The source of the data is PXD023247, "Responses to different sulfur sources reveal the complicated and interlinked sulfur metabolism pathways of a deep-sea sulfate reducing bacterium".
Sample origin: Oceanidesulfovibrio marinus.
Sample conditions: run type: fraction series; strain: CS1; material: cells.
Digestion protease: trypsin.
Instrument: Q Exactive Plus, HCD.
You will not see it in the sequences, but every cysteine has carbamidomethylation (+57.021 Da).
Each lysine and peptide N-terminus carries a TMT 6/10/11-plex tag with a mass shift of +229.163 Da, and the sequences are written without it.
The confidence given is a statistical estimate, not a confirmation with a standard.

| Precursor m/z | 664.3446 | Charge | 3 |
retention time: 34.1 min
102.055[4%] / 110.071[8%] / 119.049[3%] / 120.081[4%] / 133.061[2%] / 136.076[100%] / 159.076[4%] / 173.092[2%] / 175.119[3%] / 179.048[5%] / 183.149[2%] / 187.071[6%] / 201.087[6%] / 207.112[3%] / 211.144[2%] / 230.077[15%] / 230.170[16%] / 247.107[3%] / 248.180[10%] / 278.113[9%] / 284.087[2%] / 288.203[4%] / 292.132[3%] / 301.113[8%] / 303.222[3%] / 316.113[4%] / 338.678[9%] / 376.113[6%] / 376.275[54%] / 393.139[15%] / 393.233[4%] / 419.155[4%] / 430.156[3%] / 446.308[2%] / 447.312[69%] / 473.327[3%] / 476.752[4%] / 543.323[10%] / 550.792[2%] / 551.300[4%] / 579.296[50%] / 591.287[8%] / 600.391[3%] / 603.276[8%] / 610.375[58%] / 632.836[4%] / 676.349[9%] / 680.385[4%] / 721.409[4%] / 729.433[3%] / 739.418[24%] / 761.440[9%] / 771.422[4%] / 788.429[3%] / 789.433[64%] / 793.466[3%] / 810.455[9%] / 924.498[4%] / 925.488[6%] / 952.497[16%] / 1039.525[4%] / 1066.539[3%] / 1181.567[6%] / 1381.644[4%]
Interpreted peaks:
y(1): 376.275
y(2): 447.312
y(3): 610.375
y(4): 739.418
y(5): 810.455
y(6): 925.488
y(7): 1039.525
b(1): 393.233
b(3): 579.296
b(4): 676.349
b(5): 789.433
b(6): 952.497
b(7): 1066.539
b(8): 1181.567
b(10): 1381.644
y(4)-H2O: 721.409
b(5)-H2O: 771.422
a(3): 551.300
a(5): 761.440
a(6): 924.498
internal-GE-CO: 159.076
internal-AE-CO: 173.092
internal-PL-CO: 183.149
internal-GE: 187.071
internal-AE: 201.087
internal-PL: 211.144
internal-ND: 230.077
internal-YN: 278.113
internal-NDA: 301.113
internal-DAE: 316.113
internal-YND: 393.139
internal-NDAE: 430.156
internal-PLYND: 603.276
imm(E): 102.055
imm(Y): 136.076
tag ion: 230.170
Match: YGEPLYNDAEYAK
P(correct): 99%
Next best: nothing close
Mods: only the fixed ones | Formula: C86[13C]8H137N17[15N]2O28 | Calculated mass: 1990.0090 Da | Intensity explained: 83% | Bonds covered: 11 of 12 | Organism: Oceanidesulfovibrio marinus | Measured neutral mass: 1990.012 Da
Apparently also in the isolation window: ALSVENQEVIHPLTGR/3 at m/z 664.71, with y(1) 175.119, y(5) 543.323, b(4) 600.391, y(6) 680.385, b(5) 729.433, y(7) 793.466